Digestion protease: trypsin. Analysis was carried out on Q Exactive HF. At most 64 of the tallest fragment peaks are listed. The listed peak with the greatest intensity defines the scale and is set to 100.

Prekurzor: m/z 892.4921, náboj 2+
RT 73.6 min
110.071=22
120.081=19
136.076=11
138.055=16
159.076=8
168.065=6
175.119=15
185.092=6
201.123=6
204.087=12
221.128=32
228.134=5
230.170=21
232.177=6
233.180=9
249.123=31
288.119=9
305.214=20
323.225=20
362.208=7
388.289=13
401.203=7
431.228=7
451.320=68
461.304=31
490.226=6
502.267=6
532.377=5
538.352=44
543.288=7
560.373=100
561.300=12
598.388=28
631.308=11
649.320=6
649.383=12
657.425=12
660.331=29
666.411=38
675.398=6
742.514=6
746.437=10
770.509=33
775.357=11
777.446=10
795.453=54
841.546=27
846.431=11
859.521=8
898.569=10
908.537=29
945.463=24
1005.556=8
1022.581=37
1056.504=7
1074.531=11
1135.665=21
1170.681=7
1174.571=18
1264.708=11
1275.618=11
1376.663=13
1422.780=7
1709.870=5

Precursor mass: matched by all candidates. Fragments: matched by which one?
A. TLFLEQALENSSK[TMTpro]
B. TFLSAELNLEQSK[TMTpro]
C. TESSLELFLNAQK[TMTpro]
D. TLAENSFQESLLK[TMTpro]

B fits best.

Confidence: firm
Fragment assignments: y1 at 451.320, y2 at 538.352, y3 at 666.411, y4 at 795.453, y5 at 908.537, y6 at 1022.581, y7 at 1135.665, y8 at 1264.708, y10 at 1422.780, b2 at 249.123, b3 at 362.208, b6 at 649.320, y3-NH3 at 649.383, y4-H2O at 777.446, y6-NH3 at 1005.556, b4-H2O at 431.228, b5-H2O at 502.267, b6-H2O at 631.308, a2 at 221.128, int. SA at 159.076, int. LS at 201.123, int. LN at 228.134, int. SAE at 288.119, int. LSAE at 401.203, Imm-F at 120.081, whole tag at 305.214